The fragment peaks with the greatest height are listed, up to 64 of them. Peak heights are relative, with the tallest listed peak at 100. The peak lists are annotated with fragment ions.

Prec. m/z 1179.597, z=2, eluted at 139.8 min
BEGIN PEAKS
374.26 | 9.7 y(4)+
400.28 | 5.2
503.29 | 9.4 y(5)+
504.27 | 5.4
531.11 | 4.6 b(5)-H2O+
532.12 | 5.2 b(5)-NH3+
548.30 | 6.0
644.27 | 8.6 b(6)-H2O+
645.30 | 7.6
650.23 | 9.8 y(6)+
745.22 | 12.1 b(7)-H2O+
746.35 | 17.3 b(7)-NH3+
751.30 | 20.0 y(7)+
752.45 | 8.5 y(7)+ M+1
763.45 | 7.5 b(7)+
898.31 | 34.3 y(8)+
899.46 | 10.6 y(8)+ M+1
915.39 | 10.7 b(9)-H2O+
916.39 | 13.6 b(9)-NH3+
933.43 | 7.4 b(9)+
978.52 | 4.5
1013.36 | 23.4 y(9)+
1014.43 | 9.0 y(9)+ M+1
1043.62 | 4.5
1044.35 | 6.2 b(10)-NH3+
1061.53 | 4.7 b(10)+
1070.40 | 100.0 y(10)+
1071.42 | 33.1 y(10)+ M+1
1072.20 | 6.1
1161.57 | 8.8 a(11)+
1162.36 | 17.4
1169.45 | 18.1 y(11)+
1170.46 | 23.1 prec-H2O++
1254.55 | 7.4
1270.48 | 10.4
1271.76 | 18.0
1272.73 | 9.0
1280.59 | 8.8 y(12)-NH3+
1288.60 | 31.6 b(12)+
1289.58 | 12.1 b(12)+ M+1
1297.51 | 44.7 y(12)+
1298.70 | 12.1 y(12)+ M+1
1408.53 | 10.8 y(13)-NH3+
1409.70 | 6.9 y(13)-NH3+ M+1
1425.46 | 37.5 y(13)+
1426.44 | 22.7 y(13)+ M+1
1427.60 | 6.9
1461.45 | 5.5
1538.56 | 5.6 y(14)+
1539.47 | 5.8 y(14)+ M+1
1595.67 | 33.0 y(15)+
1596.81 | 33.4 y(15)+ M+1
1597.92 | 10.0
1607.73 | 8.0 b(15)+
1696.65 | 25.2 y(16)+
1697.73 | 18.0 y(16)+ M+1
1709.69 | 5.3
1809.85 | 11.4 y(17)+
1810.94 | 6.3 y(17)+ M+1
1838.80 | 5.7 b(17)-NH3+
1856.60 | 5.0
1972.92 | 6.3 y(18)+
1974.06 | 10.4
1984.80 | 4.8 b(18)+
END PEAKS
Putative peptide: NTGIYLTGLQQVGDFTFEGAAR
Confidence: near certain
Modifications: none | Elemental formula: C105H160N28O34 | Monoisotopic mass: 2357.1652 Da | Matched intensity: 84% | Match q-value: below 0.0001 | Taxon: Escherichia coli | Precursor neutral mass: 2357.179 Da | Stretches of unproven order: N1-I4, G19-R22

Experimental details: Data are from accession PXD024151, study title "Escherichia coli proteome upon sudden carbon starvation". Organism: Escherichia coli. Sample details: material: cells. The proteins had been digested by trypsin. Mass spectrometer: LTQ Orbitrap Elite. Fragmentation method: CID. The fragment scans are low resolution (about ±0.5 m/z).